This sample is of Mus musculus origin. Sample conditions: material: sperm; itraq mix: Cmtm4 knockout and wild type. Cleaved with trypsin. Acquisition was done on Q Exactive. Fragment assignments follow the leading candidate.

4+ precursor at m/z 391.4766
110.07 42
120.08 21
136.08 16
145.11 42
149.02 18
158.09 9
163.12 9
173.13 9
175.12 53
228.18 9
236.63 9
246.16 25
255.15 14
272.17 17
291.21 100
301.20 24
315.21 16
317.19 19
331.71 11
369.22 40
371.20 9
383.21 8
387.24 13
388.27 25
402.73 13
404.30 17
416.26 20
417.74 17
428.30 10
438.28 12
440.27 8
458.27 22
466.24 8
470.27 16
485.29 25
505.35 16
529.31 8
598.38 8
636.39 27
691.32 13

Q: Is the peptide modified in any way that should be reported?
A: Yes. Mods: an iTRAQ 4-plex tag on the N-terminus.

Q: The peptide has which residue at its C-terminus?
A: Arginine, R.

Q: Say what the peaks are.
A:
m/z 110.07: imm. H
m/z 145.11: intact tag
m/z 158.09: y1-NH3
m/z 175.12: y1
m/z 272.17: y2
m/z 369.22: b2-H2O
m/z 387.24: b2
m/z 417.74: y7²⁺
m/z 458.27: b3
m/z 470.27: y4
m/z 529.31: b4

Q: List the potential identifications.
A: (itraq4)-LEAASLAHRPTPR, very high, 99%

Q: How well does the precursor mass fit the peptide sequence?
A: Calculated m/z 391.4775 implies an error of -2.4 ppm.

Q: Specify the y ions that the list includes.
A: y1, y2, y4 and y7.

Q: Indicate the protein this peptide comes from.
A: Isoform 3 of Elongation factor 1-delta (Eef1d, P57776-3), residues 354 to 366; it is shared, with other genes numbering 1.